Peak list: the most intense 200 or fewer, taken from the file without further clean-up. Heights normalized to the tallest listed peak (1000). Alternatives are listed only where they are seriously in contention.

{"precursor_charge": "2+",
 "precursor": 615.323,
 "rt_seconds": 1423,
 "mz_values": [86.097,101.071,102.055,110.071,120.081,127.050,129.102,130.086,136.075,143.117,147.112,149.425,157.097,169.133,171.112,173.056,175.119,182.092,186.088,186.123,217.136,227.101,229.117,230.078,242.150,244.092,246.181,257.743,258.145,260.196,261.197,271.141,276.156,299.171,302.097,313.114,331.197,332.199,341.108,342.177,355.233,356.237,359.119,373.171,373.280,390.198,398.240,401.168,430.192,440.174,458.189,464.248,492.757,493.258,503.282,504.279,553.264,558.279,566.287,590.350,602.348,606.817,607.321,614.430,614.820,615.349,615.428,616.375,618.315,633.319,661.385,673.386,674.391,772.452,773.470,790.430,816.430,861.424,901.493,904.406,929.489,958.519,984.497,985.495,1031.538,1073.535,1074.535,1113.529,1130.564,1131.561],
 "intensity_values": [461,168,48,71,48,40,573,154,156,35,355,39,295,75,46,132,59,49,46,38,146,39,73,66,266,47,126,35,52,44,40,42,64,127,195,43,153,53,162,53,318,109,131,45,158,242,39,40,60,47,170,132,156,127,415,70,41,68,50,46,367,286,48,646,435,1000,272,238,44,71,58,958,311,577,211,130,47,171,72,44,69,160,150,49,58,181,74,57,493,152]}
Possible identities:
1. VGN[Deamidated]GEVAVLNEK: 0.99
Matched intensity: 49%
Bond coverage: 11 of 11
Protein: Apolipophorin (NEZAVI_LOCUS2652, A0A9P0E3J0)
Position in protein: 3248-3259
Organism: Nezara viridula
Fragment matches: 147.112 -> y1; 276.156 -> y2; 390.198 -> y3; 503.282 -> y4; 602.348 -> y5; 673.386 -> y6; 772.452 -> y7; 901.493 -> y8; 958.519 -> y9; 1073.535 -> y10; 1130.564 -> y11; 157.097 -> b2; 458.189 -> b5; 130.086 -> y1-NH3; 258.145 -> y2-H2O; 373.171 -> y3-NH3; 1113.529 -> y11-NH3; 440.174 -> b5-H2O; 129.102 -> a2; 430.192 -> a5; 143.117 -> internal-VA-CO; 171.112 -> internal-VA; 173.056 -> internal-GN[Deamidated]; 229.117 -> internal-EV; 230.078 -> internal-GN[Deamidated]G; 244.092 -> internal-NE; 302.097 -> internal-N[Deamidated]GE; 359.119 -> internal-GN[Deamidated]GE; 398.240 -> internal-AVLN; 401.168 -> internal-N[Deamidated]GEV; 86.097 -> immonium L/I; 102.055 -> immonium E; 674.391 -> y6 M+1; 1074.535 -> y10 M+1; 1131.561 -> y11 M+1

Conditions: organism=Nezara viridula. Sample conditions: material: salivary glands; sex and stage: mature female; extract: soluble protein extract, trypsin digest. The digestion used trypsin. Instrument = Q Exactive Plus.